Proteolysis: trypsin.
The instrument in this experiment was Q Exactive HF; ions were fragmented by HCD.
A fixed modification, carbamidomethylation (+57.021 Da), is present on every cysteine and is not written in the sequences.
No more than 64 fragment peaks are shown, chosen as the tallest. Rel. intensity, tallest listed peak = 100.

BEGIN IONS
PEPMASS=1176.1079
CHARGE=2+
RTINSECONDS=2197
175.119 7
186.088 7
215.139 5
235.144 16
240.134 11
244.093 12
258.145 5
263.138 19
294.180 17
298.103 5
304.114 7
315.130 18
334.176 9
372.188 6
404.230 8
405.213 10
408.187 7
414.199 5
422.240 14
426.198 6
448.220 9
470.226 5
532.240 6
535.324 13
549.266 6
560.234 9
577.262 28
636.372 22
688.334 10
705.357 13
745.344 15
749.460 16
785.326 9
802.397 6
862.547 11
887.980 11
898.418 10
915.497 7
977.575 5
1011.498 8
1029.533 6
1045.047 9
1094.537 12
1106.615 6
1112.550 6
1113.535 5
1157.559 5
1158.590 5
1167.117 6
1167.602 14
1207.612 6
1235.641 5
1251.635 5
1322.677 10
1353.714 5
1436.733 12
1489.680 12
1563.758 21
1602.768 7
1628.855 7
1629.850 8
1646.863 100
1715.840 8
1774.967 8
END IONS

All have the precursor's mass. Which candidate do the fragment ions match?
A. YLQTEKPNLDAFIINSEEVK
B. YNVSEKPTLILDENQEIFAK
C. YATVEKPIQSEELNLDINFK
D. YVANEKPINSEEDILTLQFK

Choose D, YVANEKPINSEEDILTLQFK.

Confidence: almost certain
Fragment annotation: int AN = 186.088, int LT = 215.139, a2 = 235.144, int EK-18 = 240.134, int NE = 244.093, int EK = 258.145, b2 = 263.138, y2 = 294.180, int ANE = 315.130, b3 = 334.176, int NEK = 372.188, y3-18 = 404.230, y3-17 = 405.213, int VANE = 414.199, y3 = 422.240, b4 = 448.220, y4 = 535.324, a5 = 549.266, b5-17 = 560.234, b5 = 577.262, y5 = 636.372, b6-17 = 688.334, b6 = 705.357, b13^2 = 745.344, y6 = 749.460, b7 = 802.397, y7 = 862.547, y15^2 = 887.980, b8 = 915.497, y8 = 977.575, b9 = 1029.533, y18^2 = 1045.047, b19-17^2 = 1094.537, y9 = 1106.615, parent-18^2 = 1167.117, parent-17^2 = 1167.602, y10 = 1235.641, y11 = 1322.677, y12 = 1436.733, b13 = 1489.680, b14 = 1602.768, y14-18 = 1628.855, y14-17 = 1629.850, y14 = 1646.863, b15 = 1715.840, y15 = 1774.967